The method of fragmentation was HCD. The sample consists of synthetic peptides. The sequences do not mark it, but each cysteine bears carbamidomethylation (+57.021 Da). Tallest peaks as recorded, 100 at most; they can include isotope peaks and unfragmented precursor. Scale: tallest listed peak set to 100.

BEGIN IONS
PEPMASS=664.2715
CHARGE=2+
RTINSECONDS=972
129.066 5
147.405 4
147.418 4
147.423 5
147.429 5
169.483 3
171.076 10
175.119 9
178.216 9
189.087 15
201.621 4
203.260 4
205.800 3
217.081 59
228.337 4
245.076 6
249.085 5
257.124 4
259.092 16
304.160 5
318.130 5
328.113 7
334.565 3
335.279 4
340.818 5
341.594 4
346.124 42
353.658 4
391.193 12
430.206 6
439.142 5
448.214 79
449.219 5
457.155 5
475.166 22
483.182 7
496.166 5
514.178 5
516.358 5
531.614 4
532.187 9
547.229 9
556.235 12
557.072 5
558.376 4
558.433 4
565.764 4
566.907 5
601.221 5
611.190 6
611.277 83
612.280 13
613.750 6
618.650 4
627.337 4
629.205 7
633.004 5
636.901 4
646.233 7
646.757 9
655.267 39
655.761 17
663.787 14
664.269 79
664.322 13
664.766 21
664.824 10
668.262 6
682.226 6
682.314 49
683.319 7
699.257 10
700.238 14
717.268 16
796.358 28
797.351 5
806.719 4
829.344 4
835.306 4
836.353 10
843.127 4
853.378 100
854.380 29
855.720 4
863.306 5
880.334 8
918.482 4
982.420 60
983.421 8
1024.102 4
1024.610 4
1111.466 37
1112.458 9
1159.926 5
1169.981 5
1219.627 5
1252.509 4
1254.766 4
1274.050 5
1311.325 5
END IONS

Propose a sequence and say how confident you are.
TDEEGNAYGSER
Confidence: 0.99
Competing matches: none found

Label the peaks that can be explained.
175.119	y1
189.087	a2
217.081	b2
245.076	DE internal
259.092	EE internal
304.160	y2
318.130	a3
328.113	b3-H2O
346.124	b3
391.193	y3
430.206	y4-H2O
448.214	y4
449.219	y4 iso1
457.155	b4-H2O
475.166	b4
514.178	b5-H2O
532.187	b5
547.229	y10-H2O++
556.235	y10++
611.277	y5
612.280	y5 iso1
613.750	y11++
629.205	b6-NH3
646.233	b6
655.267	precursor-H2O++
664.269	precursor++
664.766	precursor++ iso1
682.314	y6
683.319	y6 iso1
699.257	b7-H2O
700.238	b7-NH3
717.268	b7
796.358	y7
836.353	y8-NH3
853.378	y8
854.380	y8 iso1
863.306	b8-NH3
880.334	b8
982.420	y9
983.421	y9 iso1
1111.466	y10